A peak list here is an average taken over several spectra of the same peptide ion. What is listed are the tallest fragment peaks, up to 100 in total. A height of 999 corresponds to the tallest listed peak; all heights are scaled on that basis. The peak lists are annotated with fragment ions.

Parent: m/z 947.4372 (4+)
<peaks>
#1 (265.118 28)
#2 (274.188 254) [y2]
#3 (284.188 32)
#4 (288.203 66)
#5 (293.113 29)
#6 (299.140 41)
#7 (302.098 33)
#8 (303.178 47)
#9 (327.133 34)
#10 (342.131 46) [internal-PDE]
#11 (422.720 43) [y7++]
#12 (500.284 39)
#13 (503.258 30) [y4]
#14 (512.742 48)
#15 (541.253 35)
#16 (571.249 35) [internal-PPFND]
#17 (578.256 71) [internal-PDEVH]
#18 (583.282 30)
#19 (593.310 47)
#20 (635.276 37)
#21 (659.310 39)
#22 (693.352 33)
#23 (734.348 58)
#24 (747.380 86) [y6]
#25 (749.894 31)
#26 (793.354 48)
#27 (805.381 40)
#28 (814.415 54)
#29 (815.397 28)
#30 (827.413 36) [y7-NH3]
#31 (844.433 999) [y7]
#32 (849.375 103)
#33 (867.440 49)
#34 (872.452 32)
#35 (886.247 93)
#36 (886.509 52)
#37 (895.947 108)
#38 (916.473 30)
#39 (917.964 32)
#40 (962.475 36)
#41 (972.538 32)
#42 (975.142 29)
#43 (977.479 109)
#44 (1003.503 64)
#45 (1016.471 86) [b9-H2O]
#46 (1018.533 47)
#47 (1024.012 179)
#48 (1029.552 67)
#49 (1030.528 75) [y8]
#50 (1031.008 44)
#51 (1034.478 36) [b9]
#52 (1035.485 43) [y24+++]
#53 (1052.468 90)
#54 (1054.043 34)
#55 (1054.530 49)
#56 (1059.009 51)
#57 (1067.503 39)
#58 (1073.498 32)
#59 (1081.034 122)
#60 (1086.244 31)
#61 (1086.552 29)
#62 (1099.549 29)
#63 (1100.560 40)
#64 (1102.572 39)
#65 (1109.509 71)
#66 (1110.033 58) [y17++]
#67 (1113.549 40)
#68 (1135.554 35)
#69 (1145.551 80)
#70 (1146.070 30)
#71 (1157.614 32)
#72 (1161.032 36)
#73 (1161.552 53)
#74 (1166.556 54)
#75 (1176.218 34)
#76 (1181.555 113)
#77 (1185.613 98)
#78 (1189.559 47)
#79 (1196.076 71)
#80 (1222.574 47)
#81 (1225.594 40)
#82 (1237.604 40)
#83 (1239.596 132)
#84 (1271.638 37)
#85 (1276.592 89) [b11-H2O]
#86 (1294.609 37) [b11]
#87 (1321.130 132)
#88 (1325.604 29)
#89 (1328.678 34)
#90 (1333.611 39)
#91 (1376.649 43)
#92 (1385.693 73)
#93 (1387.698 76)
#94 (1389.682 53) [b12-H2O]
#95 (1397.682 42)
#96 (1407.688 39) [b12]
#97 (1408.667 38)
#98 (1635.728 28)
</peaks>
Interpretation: EIPDEVHVDPYLC[+58.0055]TYYYEINNQK[+58.0055]PPFNDVR
Chance of being right: 90%
Intensity explained: 34%; Cleavages seen: 10 of 29; Species: Escherichia coli; Residues the ladder does not order: E1-V6, H7-D9, P10-Y11, T14-Q22, P25-F26, N27-D28, V29-R30

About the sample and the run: In terms of species, the sample is from Escherichia coli. These are HCD spectra.